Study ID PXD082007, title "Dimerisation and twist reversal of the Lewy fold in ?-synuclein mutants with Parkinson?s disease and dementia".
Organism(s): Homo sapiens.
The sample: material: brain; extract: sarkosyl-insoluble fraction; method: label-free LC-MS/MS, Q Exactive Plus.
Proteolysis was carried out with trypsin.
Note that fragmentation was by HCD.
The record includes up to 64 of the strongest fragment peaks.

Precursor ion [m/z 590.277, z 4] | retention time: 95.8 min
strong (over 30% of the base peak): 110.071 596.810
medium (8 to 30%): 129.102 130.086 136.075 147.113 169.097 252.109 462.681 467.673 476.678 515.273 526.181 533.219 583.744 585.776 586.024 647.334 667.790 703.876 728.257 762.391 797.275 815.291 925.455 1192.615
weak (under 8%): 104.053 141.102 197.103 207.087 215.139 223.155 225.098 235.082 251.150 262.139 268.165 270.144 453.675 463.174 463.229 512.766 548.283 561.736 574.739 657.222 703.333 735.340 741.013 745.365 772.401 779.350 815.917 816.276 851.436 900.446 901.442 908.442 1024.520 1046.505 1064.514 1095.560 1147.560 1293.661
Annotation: 110.071 immonium H, 596.810 y10(2+), 476.678 b8(2+), 647.334 y11(2+), 583.744 b10(2+), 925.455 y7, 815.291 b7, 252.109 b2, 1192.615 y10, 147.113 y1, 586.024 parent-NH3(4+), 130.086 y1-NH3, 585.776 parent-H2O(4+), 136.075 immonium Y, 533.219 b9(2+), 467.673 b8-H2O(2+), 797.275 b7-H2O, 526.181 b4, 703.876 y12(2+), 129.102 y1-H2O, 169.097 internal PA, 667.790 b12(2+), 515.273 y13(3+), 762.391 y6, 728.257 b6, 104.053 immonium M, 1024.520 y8, 251.150 internal HL, 574.739 b10-H2O(2+), 1095.560 y9, 225.098 internal SH, 657.222 b5, 815.917 y14(2+), 741.013 y19(3+), 207.087 internal SH-H2O, 262.139 y2, 772.401 y13(2+), 270.144 internal TPA, 548.283 y9(2+), 215.139 internal LT, 141.102 internal PA-CO, 1293.661 y11, 268.165 internal PAV, 512.766 y8(2+), 223.155 internal HL-CO, 851.436 y15(2+), 463.229 y7(2+), 745.365 y6-NH3, 197.103 internal SH-CO, 235.082 b2-NH3
First choice: HNNC(cam)MASHLTPAVYARLC(cam)DK (prob. 0.99)
Modifications: carbamidomethylation on C4 and carbamidomethylation on C18
Share of listed intensity explained: 89%
Bond coverage: 15 of 19
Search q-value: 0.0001
Protein match: Creatine kinase U-type, mitochondrial (CKMT1A, P12532)
Position in protein: 59-78
Neutral mass: 2357.079 Da